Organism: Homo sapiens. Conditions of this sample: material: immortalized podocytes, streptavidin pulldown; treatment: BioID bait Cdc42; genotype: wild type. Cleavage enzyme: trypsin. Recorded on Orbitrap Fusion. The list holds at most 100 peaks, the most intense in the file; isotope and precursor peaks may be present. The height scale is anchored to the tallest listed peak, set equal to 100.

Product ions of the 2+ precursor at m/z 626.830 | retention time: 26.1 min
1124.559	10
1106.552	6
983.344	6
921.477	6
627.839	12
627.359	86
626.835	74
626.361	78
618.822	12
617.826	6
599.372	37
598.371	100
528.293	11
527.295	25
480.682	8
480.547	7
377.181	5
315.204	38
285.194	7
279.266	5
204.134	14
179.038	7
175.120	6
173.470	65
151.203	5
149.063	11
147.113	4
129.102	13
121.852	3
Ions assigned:
129.102 → y1-H2O
147.113 → y1
204.134 → y2
617.826 → precursor-H2O 2+
626.835 → precursor 2+
921.477 → b8
1106.552 → b10
1124.559 → y10
Candidates: {"KGK[Carboxymethyl]DSLYAQGK": "35%"}